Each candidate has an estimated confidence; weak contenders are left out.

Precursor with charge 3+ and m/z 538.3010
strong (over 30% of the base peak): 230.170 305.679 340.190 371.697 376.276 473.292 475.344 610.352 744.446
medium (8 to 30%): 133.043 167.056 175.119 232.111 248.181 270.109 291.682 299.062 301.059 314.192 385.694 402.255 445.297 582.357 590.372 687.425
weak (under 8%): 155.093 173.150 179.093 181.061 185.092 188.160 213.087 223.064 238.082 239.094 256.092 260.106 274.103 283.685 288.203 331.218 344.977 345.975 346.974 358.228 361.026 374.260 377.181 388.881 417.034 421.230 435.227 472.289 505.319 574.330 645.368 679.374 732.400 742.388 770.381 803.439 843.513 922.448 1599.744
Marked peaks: y(1) 376.28 | y(2) 475.34 | y(3) 590.37 | y(4) 687.43 | y(5) 744.45 | y(6) 843.51 | b(1) 331.22 | b(2) 402.26 | b(3) 473.29 | b(4) 610.35 | b(4) 2+ 305.68 | b(5) 770.38 | b(5) 2+ 385.69 | b(6) 2+ 435.23 | a(2) 374.26 | a(3) 445.30 | a(4) 582.36 | a(5) 742.39 | internal PD-CO 185.09 | internal PD 213.09 | internal C(cam)V-CO 232.11 | internal C(cam)V 260.11 | internal GPD 270.11 | Imm-C(cam) 133.04 | cleaved tag 230.17
Matches: {"(tmt)-TAAHC(cam)VGPDVK(tmt)": "99%"}
Molecular formula: C64[13C]8H119N17[15N]2O20S; Error: +0.2 ppm; Cleavages seen: 10 of 10; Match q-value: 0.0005; Precursor neutral mass: 1611.881 Da; Cleavage: one end was not made by the enzyme; Order not fixed by the main ion series: none

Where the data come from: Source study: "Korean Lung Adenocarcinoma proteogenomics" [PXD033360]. The sample is from Homo sapiens. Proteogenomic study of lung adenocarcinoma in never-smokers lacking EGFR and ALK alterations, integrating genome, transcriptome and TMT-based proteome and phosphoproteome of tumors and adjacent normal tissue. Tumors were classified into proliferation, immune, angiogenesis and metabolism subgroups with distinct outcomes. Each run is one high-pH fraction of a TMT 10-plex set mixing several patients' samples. Sample conditions: material: lung tissue; clinical group: never-smoker lung adenocarcinoma without EGFR or ALK alteration; extract: tryptic peptides, high-pH reversed-phase fraction, global proteome; fraction: 13. Peptides were produced with trypsin as the protease. The instrument in this experiment was Q Exactive; ions were fragmented by HCD.